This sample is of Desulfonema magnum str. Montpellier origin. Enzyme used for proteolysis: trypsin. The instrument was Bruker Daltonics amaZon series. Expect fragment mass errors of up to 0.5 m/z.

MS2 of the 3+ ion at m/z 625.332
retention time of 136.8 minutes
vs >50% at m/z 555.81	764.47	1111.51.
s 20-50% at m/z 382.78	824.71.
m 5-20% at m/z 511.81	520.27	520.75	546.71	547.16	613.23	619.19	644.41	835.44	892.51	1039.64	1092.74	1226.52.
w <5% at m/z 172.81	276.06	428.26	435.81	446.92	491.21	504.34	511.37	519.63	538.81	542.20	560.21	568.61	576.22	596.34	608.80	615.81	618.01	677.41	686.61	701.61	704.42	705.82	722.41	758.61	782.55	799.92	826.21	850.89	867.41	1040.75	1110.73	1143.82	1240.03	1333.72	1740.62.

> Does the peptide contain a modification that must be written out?
Negative.

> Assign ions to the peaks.
504.34 y4 | 764.47 y6 +PY | 382.78 y6²⁺ | 835.44 y7 +A | 892.51 y8 +G | 446.92 y8²⁺ | 596.34 y11²⁺ +VAE | 824.71 y16²⁺ | 782.55 b8 | 1039.64 b11 +AEG | 520.27 b11²⁺ | 1110.73 b12 +A | 555.81 b12²⁺ | 799.92 b16²⁺ | 546.71 y10²⁺ or b12-H2O²⁺ | 1040.75 b11 iso1

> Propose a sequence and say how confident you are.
{"IISIANAVAEGAPYDLTR": "99%"}

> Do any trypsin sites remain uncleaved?
No missed sites.

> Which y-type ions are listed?
y4, y6, y7, y8, y11 and y16.

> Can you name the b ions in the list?
b8, b11, b12 and b16.